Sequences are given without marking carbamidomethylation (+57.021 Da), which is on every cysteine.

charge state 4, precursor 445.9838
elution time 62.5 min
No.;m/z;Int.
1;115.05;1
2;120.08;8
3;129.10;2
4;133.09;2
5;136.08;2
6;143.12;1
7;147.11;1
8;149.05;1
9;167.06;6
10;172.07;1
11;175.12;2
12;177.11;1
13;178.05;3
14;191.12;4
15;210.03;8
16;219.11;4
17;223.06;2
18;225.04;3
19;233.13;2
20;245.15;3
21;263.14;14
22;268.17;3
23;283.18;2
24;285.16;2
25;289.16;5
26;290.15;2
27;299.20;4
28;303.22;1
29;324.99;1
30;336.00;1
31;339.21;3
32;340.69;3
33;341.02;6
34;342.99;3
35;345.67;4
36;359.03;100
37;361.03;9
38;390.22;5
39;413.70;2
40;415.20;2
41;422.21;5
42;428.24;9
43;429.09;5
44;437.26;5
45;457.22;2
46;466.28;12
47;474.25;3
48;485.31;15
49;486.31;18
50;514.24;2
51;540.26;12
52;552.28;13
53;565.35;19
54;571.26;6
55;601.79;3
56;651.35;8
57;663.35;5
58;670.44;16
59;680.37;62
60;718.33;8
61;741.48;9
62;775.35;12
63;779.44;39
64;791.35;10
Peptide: GGGDRQFNGLVDVYRK (99%)
Calculated mass: 1779.9016 Da; Error: +2.5 ppm; Backbone bonds with an ion: 10 of 15; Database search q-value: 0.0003; From protein: ADP,ATP carrier protein (ABT, P27080); Neutral mass: 1779.906 Da; Order taken from the database: D4-Q6, N8-L10
What each peak is: b2 at 115.05 | Imm-F at 120.08 | y1-H2O at 129.10 | Imm-Y at 136.08 | y1 at 147.11 | b3 at 172.07 | y4 2+ at 283.18 | int(NGL) at 285.16 | y2 at 303.22 | y5 2+ at 340.69 | y6 2+ at 390.22 | int(GDRQ) at 457.22 | y3 at 466.28 | y4 at 565.35 | b6 at 571.26 | y5-NH3 at 663.35 | y5 at 680.37 | b7 at 718.33 | y6 at 779.44

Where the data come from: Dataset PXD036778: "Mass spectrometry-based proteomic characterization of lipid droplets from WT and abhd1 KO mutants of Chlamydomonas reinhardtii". Species of origin: Chlamydomonas reinhardtii. Proteolytic enzyme: trypsin. Recorded on Q Exactive HF.